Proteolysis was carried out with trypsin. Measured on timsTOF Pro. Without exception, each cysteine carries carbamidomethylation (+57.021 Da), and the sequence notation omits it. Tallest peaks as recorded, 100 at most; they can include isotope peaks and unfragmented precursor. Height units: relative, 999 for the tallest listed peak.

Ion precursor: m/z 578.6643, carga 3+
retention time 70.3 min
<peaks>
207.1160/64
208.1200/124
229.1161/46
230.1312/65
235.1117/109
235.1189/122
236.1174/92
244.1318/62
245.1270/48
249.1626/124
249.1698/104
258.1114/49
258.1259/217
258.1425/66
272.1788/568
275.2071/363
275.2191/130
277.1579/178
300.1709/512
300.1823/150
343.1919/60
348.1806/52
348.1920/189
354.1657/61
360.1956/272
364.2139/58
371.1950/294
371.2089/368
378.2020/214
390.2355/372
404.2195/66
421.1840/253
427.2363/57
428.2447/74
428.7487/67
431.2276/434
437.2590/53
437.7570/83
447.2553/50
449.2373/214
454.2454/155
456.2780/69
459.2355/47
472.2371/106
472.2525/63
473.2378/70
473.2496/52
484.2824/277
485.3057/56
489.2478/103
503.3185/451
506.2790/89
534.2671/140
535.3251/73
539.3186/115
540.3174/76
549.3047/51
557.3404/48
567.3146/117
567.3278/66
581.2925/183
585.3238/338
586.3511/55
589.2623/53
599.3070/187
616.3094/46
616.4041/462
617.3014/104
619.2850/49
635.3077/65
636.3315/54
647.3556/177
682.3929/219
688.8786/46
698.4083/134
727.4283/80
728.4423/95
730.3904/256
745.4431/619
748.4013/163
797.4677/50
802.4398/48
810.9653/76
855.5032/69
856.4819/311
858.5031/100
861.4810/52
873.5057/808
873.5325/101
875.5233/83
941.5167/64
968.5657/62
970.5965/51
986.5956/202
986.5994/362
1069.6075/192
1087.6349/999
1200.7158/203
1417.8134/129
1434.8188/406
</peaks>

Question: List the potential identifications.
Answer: LWAYLTIQELLSKR [0.99]

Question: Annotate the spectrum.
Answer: y9 1087.63, y7 873.51, y6 745.44, a2 272.18, b2 300.17, y5 616.40, y4 503.32, y12 1434.82, y3 390.24, b3 371.21, y8 986.60, y7-NH3 856.48, b6-H2O 730.39, WAY internal 421.18, y11²⁺ 682.39, YLT internal 378.20, AYLT internal 449.24, y10 1200.72, y9-H2O 1069.61, AYL internal 348.19, b5 647.36, b6 748.40, b4 534.27, y12-NH3 1417.81, TIQE internal 472.24, y6-NH3 728.44, y6-H2O 727.43, y13²⁺ 810.97, y7-H2O²⁺ 428.24, y9-H2O²⁺ 535.33, TIQE internal 13C 473.24, LTIQ internal 456.28, y7-H2O 855.50, y7-H2O²⁺ 13C 428.75, y8-H2O 968.57, y7²⁺ 437.26, b7 861.48, y13-NH3²⁺ 802.44

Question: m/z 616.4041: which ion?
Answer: The peak at m/z 616.4041 is assigned to y5, which represents the last 5 residues (LLSKR), charge 1+.

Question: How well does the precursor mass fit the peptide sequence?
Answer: We calculate m/z 578.6698, so the error is -9.5 ppm.